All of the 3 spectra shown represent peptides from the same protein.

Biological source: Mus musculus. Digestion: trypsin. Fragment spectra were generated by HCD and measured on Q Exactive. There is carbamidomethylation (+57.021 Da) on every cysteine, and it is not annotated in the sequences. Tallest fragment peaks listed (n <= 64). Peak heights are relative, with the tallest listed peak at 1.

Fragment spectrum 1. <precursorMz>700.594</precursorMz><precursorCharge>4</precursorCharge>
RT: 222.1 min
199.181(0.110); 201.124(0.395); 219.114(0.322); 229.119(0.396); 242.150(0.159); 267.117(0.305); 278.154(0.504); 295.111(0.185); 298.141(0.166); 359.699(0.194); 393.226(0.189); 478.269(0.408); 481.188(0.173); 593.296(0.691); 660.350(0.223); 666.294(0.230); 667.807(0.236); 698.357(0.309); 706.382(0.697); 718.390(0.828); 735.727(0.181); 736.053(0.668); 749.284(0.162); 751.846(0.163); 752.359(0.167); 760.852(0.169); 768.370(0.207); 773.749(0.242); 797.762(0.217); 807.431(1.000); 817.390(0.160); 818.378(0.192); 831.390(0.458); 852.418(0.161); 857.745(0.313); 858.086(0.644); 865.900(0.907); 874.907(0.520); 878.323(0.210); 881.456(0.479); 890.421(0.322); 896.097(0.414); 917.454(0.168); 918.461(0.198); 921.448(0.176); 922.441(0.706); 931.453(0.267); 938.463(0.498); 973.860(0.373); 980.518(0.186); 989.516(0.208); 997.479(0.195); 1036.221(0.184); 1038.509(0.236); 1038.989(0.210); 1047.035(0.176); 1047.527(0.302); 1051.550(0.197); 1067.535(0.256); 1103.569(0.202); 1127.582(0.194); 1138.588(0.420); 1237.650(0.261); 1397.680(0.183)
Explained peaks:
| m/z | ion |
|---|---|
| 201.124 | a2 |
| 229.119 | b2 |
| 278.154 | y2 |
| 478.269 | y4 |
| 593.296 | y5 |
| 666.294 | b6 |
| 706.382 | y6 |
| 807.431 | y7 |
| 831.390 | b14++ |
| 857.745 | y22+++ |
| 858.086 | y22+++ M+1 |
| 865.900 | b15-H2O++ |
| 874.907 | b15++ |
| 896.097 | y23+++ |
| 921.448 | y8-NH3 |
| 922.441 | b16-H2O++ |
| 931.453 | b16++ |
| 938.463 | y8 |
| 1038.989 | b18-NH3++ |
| 1051.550 | y9 |
| 1067.535 | y18++ |
| 1138.588 | y10 |
| 1237.650 | y11 |
| 1397.680 | y12 |
First choice: LDGQDHPLEIFHCVSLMTLDTVMK
Conf.: 0.99
Apparently also in the isolation window: YFAGNLASGGAAGATSLCFVYPLDFAR (4+, m/z 699.84): y3 393.226, y6 718.390, y7 881.456, y8 980.518, y9 1127.582

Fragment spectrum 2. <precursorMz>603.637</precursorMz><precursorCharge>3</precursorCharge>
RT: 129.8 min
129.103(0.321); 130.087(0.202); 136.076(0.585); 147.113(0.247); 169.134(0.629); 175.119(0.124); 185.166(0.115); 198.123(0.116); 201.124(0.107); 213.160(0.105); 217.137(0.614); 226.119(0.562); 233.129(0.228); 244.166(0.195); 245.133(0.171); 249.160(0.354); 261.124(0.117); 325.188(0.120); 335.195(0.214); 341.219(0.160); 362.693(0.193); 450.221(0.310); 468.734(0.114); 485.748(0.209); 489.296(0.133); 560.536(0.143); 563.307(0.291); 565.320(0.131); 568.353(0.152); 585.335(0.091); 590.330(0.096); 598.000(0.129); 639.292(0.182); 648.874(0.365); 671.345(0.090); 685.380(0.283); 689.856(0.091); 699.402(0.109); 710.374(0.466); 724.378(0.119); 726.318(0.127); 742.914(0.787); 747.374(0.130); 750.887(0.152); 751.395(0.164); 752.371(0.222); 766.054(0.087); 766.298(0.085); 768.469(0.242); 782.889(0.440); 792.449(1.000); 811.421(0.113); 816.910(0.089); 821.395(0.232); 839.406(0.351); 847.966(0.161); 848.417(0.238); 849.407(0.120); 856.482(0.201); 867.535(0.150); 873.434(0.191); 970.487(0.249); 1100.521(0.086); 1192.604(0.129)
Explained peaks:
| m/z | ion |
|---|---|
| 129.103 | y1-H2O |
| 130.087 | y1-NH3 |
| 147.113 | y1 |
| 217.137 | a2 |
| 245.133 | b2 |
| 590.330 | y4 |
| 689.856 | y11++ |
| 747.374 | y12++ |
| 750.887 | y13-CH4SO++ |
| 751.395 | y13-CH4SO++ M+1 |
| 782.889 | y13++ |
| 839.406 | y14-H2O++ |
| 848.417 | y14++ |
| 1192.604 | y9 |
First choice: IMADSVNIM(ox)LDKWEK
Conf.: 0.99

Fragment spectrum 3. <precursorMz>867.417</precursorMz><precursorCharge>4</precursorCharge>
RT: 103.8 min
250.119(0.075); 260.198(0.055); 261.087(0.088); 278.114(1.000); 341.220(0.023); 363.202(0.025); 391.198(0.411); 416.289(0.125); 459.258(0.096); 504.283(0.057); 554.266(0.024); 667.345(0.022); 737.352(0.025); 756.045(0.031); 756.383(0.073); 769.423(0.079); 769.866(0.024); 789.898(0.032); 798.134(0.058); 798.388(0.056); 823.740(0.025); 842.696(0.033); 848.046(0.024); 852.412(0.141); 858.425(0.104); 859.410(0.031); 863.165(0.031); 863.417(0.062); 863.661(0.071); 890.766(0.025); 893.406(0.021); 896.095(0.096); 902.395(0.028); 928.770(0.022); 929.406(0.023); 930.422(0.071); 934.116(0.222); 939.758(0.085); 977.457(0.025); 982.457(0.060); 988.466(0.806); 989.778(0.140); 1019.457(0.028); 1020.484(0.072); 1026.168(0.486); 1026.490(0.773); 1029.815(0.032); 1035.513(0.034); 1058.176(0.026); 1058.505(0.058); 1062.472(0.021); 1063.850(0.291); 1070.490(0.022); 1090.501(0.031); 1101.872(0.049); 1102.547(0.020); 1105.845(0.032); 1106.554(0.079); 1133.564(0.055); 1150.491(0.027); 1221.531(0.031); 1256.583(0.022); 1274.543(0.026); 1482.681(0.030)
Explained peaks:
| m/z | ion |
|---|---|
| 250.119 | a2 |
| 260.198 | y2 |
| 261.087 | b2-NH3 |
| 278.114 | b2 |
| 341.220 | internal-NII |
| 363.202 | a3 |
| 391.198 | b3 |
| 416.289 | y4 |
| 504.283 | b4 |
| 667.345 | b5 |
| 756.045 | y20+++ |
| 756.383 | y20+++ M+1 |
| 769.423 | y7 |
| 769.866 | y27++++ |
| 789.898 | y14++ |
| 852.412 | y23+++ |
| 858.425 | y15++ |
| 863.165 | precursor-NH3++++ |
| 863.417 | precursor-NH3++++ M+1 |
| 863.661 | precursor-NH3++++ M+2 |
| 896.095 | y24+++ |
| 934.116 | y25+++ |
| 988.466 | y26+++ |
| 1026.168 | y27+++ |
| 1035.513 | y9 |
| 1063.850 | y28+++ |
| 1101.872 | y29+++ |
| 1106.554 | y10 |
| 1133.564 | y20++ |
First choice: YNIIYNMSSDGRLSHHACQIAHEHTDGVIK
Conf.: 0.99

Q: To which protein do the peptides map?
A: Cytochrome P450 4A14 (Cyp4a14, O35728).

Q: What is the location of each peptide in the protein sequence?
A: IMADSVNIMLDKWEK (158-172), LDGQDHPLEIFHCVSLMTLDTVMK (173-196), YNIIYNMSSDGRLSHHACQIAHEHTDGVIK (236-265).

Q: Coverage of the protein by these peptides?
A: 69 of 507 residues (14%).